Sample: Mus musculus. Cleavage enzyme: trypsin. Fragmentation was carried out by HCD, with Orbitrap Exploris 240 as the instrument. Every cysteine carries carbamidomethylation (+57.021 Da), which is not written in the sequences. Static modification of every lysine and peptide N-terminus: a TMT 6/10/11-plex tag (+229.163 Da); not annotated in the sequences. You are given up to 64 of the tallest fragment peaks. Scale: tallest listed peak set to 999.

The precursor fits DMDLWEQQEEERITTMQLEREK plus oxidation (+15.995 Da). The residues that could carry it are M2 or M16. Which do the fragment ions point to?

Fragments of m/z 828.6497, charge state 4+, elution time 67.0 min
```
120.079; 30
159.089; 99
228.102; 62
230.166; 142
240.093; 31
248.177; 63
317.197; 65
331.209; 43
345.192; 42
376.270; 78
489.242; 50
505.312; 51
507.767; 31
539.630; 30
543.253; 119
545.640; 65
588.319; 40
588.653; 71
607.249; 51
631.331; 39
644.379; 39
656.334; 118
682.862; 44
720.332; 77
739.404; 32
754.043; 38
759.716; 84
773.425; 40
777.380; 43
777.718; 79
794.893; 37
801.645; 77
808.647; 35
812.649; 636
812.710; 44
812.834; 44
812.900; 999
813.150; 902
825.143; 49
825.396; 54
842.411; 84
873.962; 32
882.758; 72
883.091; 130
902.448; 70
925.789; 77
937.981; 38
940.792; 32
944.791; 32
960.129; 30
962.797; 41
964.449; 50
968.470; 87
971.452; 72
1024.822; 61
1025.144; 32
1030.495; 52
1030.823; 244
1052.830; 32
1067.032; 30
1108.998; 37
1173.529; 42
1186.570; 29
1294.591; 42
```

The site is M2, and the peptide is written DM(+15.99)DLWEQQEEERITTMQLEREK. The ions b(4) at 720.332, y(16)+++ at 759.716 and y(19)+++ at 902.448 fit M2 and not M16.

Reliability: very high
Peaks accounted for: 159.09 immonium W; 230.17 cleaved tag; 317.20 a(1); 331.21 y(3)++; 345.19 b(1); 376.27 y(1); 505.31 y(2); 543.25 b(3)-CH4SO; 588.32 y(12)+++; 588.65 y(12)+++ M+1; 607.25 b(3); 631.33 y(13)+++; 644.38 y(3)-NH3; 656.33 b(4)-CH4SO; 682.86 y(9)++; 720.33 b(4); 739.40 y(10)++; 759.72 y(16)+++; 773.43 y(4)-NH3; 812.65 precursor-CH4SO++++; 812.90 precursor-CH4SO++++ M+1; 813.15 precursor-CH4SO++++ M+2; 842.41 b(5)-CH4SO; 902.45 y(19)+++; 937.98 y(13)-NH3++; 940.79 y(20)+++; 971.45 b(6)-CH4SO